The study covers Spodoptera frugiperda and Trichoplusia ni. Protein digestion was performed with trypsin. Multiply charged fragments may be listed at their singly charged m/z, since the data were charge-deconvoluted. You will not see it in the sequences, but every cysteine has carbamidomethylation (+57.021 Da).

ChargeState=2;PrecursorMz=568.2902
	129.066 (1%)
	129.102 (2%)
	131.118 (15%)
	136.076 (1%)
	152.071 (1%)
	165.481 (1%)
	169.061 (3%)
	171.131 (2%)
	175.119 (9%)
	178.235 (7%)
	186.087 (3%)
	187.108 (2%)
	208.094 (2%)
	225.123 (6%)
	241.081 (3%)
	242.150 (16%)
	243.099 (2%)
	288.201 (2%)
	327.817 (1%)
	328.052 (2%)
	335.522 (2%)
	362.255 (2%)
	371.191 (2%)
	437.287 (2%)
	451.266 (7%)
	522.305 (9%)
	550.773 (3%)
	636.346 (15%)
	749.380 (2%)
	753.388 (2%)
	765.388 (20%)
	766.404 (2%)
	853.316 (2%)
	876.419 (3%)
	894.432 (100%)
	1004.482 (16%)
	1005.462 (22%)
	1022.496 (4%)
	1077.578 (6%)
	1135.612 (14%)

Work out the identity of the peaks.
y1 +R: 175.119
y2 +L: 288.201
y3 +Y: 451.266
y4 +A: 522.305
y5 +N: 636.346
y6 +E: 765.388
y7 +E: 894.432
y8 +Q: 1022.496
b2 +LQ: 242.150
b3 +E: 371.191
y7-H2O: 876.419
y8-H2O: 1004.482
y8-NH3: 1005.462
b2-NH3: 225.123
internal NA: 186.087
immonium Y: 136.076

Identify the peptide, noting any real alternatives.
LQEENAYLR (0.99)

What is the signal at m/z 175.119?
The signal at m/z 175.119 corresponds to y1, namely the last residue (R), charge 1+.

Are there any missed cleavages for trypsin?
None present.

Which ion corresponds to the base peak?
Ion: y7. m/z: 894.432. Corresponds to the last 7 residues (EENAYLR), charge 1+.